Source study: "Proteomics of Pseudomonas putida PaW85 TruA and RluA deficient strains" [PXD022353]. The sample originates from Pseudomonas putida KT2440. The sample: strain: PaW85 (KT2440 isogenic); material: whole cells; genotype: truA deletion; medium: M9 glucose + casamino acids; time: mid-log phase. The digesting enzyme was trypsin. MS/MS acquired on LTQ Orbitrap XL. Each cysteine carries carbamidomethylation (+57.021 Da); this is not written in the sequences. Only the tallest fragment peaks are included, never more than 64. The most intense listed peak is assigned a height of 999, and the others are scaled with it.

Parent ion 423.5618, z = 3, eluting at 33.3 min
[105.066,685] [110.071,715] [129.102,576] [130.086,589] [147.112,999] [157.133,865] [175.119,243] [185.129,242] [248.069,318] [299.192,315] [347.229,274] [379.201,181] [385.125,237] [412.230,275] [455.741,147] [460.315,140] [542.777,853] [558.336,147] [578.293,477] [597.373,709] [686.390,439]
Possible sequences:
  LASSSHQQALAR | high
Mods: none
Theoretical neutral mass: 1267.6633 Da
Precursor error: +0.2 ppm
Intensity explained: 47%
Source protein: N-acetylmuramoyl-L-alanine amidase AmiC (amiC, Q88DD0)
Residues: 380-391
Protein's organism: Pseudomonas putida
What each peak is: 110.071 immonium H | 157.133 a2 | 175.119 y1 | 185.129 b2 | 412.230 y7²⁺ | 455.741 y8²⁺ | 542.777 y10²⁺ | 558.336 y5 | 578.293 y11²⁺ | 686.390 y6
Likely also present: SCHITVK/2 at m/z 422.72, with 147.112 y1 | 248.069 b2 | 347.229 y3 | 385.125 b3 | 460.315 y4 | 597.373 y5